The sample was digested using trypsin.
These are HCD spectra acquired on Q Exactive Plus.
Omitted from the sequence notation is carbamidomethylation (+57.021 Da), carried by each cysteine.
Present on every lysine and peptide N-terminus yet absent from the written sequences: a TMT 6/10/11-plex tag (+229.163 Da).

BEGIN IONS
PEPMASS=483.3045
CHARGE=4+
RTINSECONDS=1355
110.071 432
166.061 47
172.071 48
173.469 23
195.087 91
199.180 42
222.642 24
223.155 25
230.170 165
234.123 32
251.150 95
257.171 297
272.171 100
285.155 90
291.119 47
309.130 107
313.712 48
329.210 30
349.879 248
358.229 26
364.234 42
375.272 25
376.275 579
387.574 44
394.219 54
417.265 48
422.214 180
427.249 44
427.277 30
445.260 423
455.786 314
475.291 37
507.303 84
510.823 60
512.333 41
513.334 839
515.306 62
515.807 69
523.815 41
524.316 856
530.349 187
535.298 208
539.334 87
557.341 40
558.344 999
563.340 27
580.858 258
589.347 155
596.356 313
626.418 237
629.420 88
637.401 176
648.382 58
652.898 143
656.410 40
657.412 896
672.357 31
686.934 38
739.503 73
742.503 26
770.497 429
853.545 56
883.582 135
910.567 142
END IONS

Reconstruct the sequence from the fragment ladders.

For precursor m/z 483.3045 and charge 4+: neutral mass 1929.189 Da.

We read the y series from the C-terminus, starting from water plus a proton (19.018):
y1 376.275: +357.257 = K(+229.16)
y2 513.334: +137.059 = H
y3 626.418: +113.084 = L/I
y4 739.503: +113.085 = L/I
y5 853.545: +114.042 = N
y6 910.567: +57.022 = G
Final y -> MH+: 1019.63 = a stretch of undetermined residues

b ladder, read from the N-terminal end, beginning with a proton (1.007):
b? 358.229: +357.222 = a gap that may be Q, or A + G, after taking off the terminal +229.16 (this step gives no order)
b? 445.260: +87.031 = S
b? 558.344: +113.084 = L/I
b? 657.412: +99.068 = V
b? 770.497: +113.085 = L/I
b? 883.582: +113.085 = L/I

The complement of y 910.567 lies 137.05 from b 883.582: H

The steps fix [357.222 Da]SLVLLHGNLLHK, where a mass stands for residues that they leave open. Each L may be isoleucine.

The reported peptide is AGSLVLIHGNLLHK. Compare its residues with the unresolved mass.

- [+229.1629]-AG: calculated 357.222, observed 357.222
Whole peptide: calculated 1929.193 Da, measured 1929.189.

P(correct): 99%
Ions assigned: 110.071 [immonium H], 172.071 [internal-GN], 195.087 [internal-HG], 223.155 [internal-IH-CO], 230.170 [tag ion], 251.150 [internal-IH], 257.171 [y2²⁺], 285.155 [internal-GNL], 309.130 [internal-HGN], 313.712 [y3²⁺], 349.879 [y7³⁺], 358.229 [b2], 364.234 [internal-LIH], 376.275 [y1], 387.574 [y8³⁺], 417.265 [a3], 422.214 [internal-IHGN], 427.249 [b3-H2O], 427.277 [y5²⁺], 445.260 [b3], 455.786 [y6²⁺], 510.823 [b8²⁺], 513.334 [y2], 515.807 [y7-NH3²⁺], 524.316 [y7²⁺], 530.349 [a4], 539.334 [b9²⁺], 558.344 [b4], 580.858 [y8²⁺], 596.356 [b10²⁺], 626.418 [y3], 629.420 [a5], 637.401 [y9²⁺], 652.898 [b11²⁺], 657.412 [b5], 686.934 [y10²⁺], 739.503 [y4], 742.503 [a6], 770.497 [b6], 853.545 [y5], 883.582 [b7], 910.567 [y6]